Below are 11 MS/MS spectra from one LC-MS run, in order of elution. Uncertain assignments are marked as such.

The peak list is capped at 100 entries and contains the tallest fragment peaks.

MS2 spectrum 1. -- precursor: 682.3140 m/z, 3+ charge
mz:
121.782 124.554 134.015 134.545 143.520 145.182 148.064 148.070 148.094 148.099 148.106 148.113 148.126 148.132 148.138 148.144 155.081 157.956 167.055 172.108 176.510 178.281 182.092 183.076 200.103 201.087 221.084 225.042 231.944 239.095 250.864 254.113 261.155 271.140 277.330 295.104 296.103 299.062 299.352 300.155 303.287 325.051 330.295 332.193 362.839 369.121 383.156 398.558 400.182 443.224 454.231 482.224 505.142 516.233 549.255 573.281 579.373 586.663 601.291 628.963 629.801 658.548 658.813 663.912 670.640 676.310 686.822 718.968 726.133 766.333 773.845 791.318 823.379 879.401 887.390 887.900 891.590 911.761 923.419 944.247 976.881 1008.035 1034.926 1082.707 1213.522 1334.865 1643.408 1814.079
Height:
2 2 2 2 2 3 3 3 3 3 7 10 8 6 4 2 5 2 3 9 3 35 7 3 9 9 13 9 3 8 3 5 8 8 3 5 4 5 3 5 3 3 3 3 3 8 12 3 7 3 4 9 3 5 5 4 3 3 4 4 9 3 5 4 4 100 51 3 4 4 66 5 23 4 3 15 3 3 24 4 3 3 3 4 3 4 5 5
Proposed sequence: QAAEVC[+71.0371]GGGGGGRPDMAQAGGK
How sure: fairly confident, 90%
Organism: Bacillus subtilis
Marked peaks: 676.310 -> precursor-H2O+++; 773.845 -> y17++; 686.822 -> y16++; 923.419 -> y20++; 823.379 -> y18++; 887.900 -> y19++; 383.156 -> b4-NH3; 201.087 -> internal AE; 200.103 -> b2; 172.108 -> a2; 629.801 -> y14++; 482.224 -> b5-NH3; 271.140 -> b3; 261.155 -> y3; 182.092 -> b2-H2O; 400.182 -> b4; 254.113 -> b3-NH3; 300.155 -> internal AEV; 601.291 -> y13++; 183.076 -> b2-NH3; 332.193 -> y4; 443.224 -> y5-NH3

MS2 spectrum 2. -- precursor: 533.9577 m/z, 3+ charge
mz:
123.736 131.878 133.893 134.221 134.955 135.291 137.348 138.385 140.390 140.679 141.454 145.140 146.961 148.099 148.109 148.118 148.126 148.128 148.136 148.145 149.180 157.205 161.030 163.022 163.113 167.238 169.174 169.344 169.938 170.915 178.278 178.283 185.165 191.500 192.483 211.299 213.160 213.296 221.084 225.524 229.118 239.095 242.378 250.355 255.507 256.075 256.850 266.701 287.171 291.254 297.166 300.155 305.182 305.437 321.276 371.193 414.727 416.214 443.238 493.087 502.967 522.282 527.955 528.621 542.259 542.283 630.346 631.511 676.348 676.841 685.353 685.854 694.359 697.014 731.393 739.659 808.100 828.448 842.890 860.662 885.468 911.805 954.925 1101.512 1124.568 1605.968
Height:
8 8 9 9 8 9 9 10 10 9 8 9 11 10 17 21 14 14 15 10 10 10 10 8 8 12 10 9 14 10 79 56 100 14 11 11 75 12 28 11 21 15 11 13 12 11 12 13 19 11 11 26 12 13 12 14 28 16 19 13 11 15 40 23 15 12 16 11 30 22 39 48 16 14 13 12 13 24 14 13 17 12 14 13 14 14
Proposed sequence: unidentified

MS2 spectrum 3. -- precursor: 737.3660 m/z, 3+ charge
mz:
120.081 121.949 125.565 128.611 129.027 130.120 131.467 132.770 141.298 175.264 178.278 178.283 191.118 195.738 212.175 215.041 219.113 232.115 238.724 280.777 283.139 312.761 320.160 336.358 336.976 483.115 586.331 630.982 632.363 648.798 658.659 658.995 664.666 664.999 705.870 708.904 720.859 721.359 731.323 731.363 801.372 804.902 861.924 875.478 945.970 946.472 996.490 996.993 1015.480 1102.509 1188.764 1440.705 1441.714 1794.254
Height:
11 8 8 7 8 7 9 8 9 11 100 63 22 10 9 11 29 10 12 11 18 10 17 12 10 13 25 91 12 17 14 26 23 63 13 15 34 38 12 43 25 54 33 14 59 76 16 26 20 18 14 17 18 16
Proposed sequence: FATPANPAPQLSENGEPGKER
How sure: fairly confident, 90%
Organism: Bacillus subtilis | Order not shown by the fragments: F1-A2, P4-A5, P7-A8, P9-L11, E13-E16, P17-R21
Marked peaks: 630.982 -> y18+++; 946.472 -> y18++ M+1; 945.970 -> y18++; 804.902 -> y15++; 731.363 -> precursor-H2O+++; 721.359 -> y13++ M+1; 720.859 -> y13++; 861.924 -> y16++; 219.113 -> b2; 996.993 -> y19++ M+1; 586.331 -> y5; 664.666 -> y19+++; 191.118 -> a2; 1015.480 -> y9; 1441.714 -> y13 M+1; 283.139 -> internal PAN; 1102.509 -> y10; 1440.705 -> y13; 320.160 -> b3; 996.490 -> y19++; 120.081 -> F immonium

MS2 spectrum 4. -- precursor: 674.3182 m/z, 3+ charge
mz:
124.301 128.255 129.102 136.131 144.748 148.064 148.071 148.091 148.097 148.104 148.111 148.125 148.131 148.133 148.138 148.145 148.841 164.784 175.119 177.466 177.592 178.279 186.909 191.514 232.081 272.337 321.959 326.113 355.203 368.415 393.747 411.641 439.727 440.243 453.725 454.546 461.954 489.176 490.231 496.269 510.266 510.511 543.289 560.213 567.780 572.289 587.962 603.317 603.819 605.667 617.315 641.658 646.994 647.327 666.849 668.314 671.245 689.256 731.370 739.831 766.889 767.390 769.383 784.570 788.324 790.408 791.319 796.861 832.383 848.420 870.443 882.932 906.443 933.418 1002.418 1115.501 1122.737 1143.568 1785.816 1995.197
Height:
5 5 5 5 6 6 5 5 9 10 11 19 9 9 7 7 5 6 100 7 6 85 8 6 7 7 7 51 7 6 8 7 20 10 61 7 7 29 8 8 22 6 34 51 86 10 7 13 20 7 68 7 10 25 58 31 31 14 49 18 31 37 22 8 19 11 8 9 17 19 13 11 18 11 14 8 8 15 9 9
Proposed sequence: unidentified

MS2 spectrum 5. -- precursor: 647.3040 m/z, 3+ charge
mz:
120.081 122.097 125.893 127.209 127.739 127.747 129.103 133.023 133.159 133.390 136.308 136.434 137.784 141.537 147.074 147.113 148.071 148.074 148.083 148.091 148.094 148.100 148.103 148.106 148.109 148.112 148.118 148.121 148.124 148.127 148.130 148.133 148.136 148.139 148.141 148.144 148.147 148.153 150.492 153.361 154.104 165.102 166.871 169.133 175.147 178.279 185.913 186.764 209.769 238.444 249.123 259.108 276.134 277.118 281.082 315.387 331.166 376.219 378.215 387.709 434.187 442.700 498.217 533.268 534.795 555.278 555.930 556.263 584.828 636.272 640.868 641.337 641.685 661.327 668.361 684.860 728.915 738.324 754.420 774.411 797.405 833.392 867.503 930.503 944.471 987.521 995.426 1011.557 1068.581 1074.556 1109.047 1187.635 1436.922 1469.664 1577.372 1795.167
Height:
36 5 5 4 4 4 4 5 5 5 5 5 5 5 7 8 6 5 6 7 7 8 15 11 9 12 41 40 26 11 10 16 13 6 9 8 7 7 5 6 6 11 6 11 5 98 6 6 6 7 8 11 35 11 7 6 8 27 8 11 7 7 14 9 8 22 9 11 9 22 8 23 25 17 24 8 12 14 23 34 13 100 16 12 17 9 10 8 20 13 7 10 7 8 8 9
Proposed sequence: no peptide assigned

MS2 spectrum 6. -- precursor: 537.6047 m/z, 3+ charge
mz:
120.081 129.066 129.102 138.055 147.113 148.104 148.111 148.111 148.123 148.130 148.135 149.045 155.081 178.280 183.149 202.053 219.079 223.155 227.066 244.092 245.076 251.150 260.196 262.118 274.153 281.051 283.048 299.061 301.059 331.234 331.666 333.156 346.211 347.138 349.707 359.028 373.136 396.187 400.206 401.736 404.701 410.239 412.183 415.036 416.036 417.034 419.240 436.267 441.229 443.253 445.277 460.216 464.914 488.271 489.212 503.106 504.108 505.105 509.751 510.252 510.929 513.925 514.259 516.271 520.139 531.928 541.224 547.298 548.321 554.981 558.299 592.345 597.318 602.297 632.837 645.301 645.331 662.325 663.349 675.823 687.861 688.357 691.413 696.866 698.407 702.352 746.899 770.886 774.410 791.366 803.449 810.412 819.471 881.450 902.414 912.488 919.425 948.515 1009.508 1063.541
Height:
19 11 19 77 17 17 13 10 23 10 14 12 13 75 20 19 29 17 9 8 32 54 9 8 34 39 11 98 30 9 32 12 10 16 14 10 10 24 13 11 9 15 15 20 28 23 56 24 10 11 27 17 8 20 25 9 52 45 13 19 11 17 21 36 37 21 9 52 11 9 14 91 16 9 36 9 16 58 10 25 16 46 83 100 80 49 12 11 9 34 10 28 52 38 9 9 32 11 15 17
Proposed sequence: AM[Oxidation]QAALQAFDSWKK
How sure: confident, 99%
Organism: Bacillus subtilis | Order not shown by the fragments: S11-K13
Marked peaks: 696.866 -> y12++; 688.357 -> y12-NH3++; 881.450 -> y7; 516.271 -> precursor-CH4SO+++; 632.837 -> y11++; 219.079 -> b2; 810.412 -> y6; 489.212 -> b5; 514.259 -> y13+++ M+1; 531.928 -> precursor-NH3+++; 120.081 -> F immonium; 129.102 -> y1-H2O; 513.925 -> y13+++; 147.113 -> y1; 347.138 -> b3; 645.331 -> y5-H2O; 597.318 -> y10++; 687.861 -> y12-H2O++; 1009.508 -> y8; 155.081 -> b2-CH4SO; 548.321 -> y4; 441.229 -> y7++; 663.349 -> y5; 602.297 -> b6; 464.914 -> y12+++

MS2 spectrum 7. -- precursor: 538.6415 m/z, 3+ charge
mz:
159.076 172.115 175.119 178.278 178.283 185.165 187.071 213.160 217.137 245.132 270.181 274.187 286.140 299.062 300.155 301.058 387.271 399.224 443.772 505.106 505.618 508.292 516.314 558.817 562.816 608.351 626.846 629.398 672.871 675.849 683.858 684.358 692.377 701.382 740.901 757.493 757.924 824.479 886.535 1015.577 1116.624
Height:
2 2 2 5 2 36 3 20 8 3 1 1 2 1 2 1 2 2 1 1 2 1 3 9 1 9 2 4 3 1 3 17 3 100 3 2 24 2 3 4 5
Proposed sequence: VLGEVTEEKLEIVR
How sure: confident, 99%
Organism: Bacillus subtilis | Order not shown by the fragments: none
Marked peaks: 701.382 -> y12++; 185.165 -> a2; 757.924 -> y13++; 213.160 -> b2; 608.351 -> y10++; 558.817 -> y9++; 1116.624 -> y9; 629.398 -> y5; 1015.577 -> y8; 672.871 -> y11++; 886.535 -> y7; 692.377 -> y12-H2O++; 187.071 -> internal GE; 516.314 -> y4; 286.140 -> internal GEV; 505.618 -> y13+++; 757.493 -> y6; 175.119 -> y1; 387.271 -> y3; 399.224 -> b4; 300.155 -> internal LGE; 159.076 -> internal GE-CO; 443.772 -> y7++; 508.292 -> y8++; 270.181 -> b3; 274.187 -> y2

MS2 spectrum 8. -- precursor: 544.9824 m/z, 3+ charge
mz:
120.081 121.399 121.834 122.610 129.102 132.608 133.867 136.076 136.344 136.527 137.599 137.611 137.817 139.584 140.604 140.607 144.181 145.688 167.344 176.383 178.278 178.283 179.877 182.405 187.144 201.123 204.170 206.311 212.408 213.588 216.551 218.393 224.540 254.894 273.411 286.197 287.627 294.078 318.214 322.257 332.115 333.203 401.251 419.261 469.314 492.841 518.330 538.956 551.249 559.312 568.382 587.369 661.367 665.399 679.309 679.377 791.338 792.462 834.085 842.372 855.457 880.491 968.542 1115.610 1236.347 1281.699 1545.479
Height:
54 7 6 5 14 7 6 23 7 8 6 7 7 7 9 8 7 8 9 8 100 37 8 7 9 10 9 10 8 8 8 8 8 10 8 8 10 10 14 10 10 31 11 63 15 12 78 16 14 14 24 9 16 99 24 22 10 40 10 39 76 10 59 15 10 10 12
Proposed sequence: no confident match

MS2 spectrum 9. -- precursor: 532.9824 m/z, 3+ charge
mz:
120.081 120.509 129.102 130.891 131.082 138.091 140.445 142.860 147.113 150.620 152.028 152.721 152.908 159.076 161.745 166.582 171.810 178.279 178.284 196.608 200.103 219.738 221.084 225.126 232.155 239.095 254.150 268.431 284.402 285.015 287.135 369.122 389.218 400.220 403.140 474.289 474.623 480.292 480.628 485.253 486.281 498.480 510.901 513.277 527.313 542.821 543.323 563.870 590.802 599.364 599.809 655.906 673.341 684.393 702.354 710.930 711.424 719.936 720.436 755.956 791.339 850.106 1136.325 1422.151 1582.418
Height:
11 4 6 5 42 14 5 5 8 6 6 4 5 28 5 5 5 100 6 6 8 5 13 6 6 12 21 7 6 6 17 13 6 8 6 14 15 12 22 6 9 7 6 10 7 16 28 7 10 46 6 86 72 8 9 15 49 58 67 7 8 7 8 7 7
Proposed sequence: SAQLLIERPDLTIK
How sure: fairly confident, 90%
Organism: Bacillus subtilis | Order not shown by the fragments: S1-A2, E7-I13
Marked peaks: 655.906 -> y11++; 720.436 -> y12++ M+1; 719.936 -> y12++; 711.424 -> y12-NH3++; 599.364 -> y10++; 131.082 -> a2; 159.076 -> b2; 287.135 -> b3; 542.821 -> y9++; 710.930 -> y12-H2O++; 480.292 -> y12+++; 486.281 -> y8++; 147.113 -> y1; 400.220 -> b4; 129.102 -> y1-H2O

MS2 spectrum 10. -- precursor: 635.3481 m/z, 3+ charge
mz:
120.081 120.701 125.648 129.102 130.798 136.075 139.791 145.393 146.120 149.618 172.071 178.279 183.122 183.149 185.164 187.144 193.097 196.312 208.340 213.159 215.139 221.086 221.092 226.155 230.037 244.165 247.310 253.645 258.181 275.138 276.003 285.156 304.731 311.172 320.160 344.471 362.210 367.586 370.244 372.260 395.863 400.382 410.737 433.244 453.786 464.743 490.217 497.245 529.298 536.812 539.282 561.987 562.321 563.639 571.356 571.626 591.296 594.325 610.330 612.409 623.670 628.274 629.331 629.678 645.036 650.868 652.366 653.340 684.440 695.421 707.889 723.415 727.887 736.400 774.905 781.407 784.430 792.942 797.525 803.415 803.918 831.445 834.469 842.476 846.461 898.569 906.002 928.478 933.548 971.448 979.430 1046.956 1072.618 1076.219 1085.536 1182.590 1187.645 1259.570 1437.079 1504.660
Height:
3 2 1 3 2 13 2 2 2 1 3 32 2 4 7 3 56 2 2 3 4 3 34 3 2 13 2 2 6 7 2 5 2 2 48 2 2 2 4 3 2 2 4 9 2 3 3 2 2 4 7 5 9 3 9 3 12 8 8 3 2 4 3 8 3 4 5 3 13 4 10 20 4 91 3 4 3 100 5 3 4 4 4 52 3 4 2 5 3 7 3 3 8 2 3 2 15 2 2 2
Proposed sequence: GYVLGNIDC[+71.0371]TIIAQKPK
How sure: fairly confident, 90%
Organism: Bacillus subtilis
Marked peaks: 792.942 -> y14++; 736.400 -> y13++; 193.097 -> a2; 842.476 -> y15++; 320.160 -> b3; 221.092 -> b2; 1187.645 -> y10; 244.165 -> y2; 136.075 -> Y immonium; 684.440 -> y6; 707.889 -> y12++; 433.244 -> b4; 571.356 -> y5; 562.321 -> y15+++ M+1; 629.678 -> precursor-NH3+++; 594.325 -> y10++; 1072.618 -> y9; 185.164 -> internal VL-CO; 561.987 -> y15+++; 285.156 -> internal LGN; 797.525 -> y7; 727.887 -> y13-NH3++; 215.139 -> internal TI; 650.868 -> y11++; 536.812 -> y9++; 898.569 -> y8; 213.159 -> internal VL; 187.144 -> internal TI-CO; 129.102 -> y1-H2O; 784.430 -> y14-NH3++; 372.260 -> y3; 172.071 -> internal GN; 226.155 -> y2-H2O

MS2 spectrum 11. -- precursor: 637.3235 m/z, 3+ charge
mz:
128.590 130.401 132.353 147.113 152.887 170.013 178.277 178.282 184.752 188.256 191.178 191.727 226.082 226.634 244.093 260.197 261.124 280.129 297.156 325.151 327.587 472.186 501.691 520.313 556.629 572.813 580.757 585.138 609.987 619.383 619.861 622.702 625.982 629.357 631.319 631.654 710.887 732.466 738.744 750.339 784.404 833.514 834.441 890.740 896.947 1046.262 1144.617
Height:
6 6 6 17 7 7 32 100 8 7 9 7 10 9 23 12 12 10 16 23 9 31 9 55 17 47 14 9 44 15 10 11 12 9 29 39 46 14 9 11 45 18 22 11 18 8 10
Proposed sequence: ENVM[+15.9949]YIHC[+71.0371]TLVPYIK
How sure: fairly confident, 90%
Organism: Bacillus subtilis
Marked peaks: 520.313 -> y4; 572.813 -> y9++; 710.887 -> y11++; 784.404 -> y12++; 631.654 -> precursor-NH3+++; 472.186 -> b4-H2O; 631.319 -> precursor-H2O+++; 244.093 -> b2; 325.151 -> b3-H2O; 833.514 -> y7; 147.113 -> y1; 619.383 -> y5; 732.466 -> y6; 260.197 -> y2; 261.124 -> internal PY; 226.082 -> b2-H2O; 1144.617 -> y9; 629.357 -> y10++

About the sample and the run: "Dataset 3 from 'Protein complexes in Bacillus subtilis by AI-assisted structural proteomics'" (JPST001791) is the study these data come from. The sample was prepared from Bacillus subtilis subsp. subtilis str. 168. Conditions of this sample: strain: 168; material: cells, soluble proteome; treatment: in-cell crosslinking with DSSO; extract: crosslinked peptides enriched by cation exchange and size exclusion chromatography. Peptides were produced with trypsin as the protease. The spectra were recorded on Orbitrap Fusion Lumos.